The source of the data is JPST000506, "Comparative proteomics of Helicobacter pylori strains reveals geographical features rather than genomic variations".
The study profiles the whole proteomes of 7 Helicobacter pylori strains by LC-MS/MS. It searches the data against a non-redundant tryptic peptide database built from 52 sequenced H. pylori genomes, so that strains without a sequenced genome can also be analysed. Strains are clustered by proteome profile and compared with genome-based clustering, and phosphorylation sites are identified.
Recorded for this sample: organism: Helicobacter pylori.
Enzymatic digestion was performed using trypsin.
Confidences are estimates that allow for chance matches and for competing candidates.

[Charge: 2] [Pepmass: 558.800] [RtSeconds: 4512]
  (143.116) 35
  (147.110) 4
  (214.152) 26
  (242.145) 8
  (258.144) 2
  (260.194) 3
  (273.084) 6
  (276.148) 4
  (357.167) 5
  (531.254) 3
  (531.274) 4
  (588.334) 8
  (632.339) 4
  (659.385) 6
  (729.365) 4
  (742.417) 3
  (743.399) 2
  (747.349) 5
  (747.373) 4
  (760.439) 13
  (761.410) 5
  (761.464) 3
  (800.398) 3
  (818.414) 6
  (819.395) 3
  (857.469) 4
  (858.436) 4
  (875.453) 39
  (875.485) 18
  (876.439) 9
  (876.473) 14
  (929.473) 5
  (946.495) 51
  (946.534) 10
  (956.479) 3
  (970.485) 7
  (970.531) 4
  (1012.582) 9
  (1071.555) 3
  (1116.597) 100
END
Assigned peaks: 143.116 (a1); 147.110 (y1); 214.152 (a2); 242.145 (b2); 258.144 (y2-H2O); 588.334 (y5); 659.385 (y6); 742.417 (y7-H2O); 743.399 (y7-NH3); 760.439 (y7); 858.436 (y8-NH3); 875.453 (y8); 929.473 (y9-NH3); 946.495 (y9); 970.485 (b9); 1116.597 (precursor)
Match: [Carbamidomethyl]-IADTAGRVEK (0.85)
Mods: carbamidomethylation on the N-terminus
Elemental formula: C46H81N15O17
Calculated monoisotopic mass: 1115.5935 Da
Bonds covered: 6 of 9
Protein: Large ribosomal subunit protein bL31 (rpmE, P66185)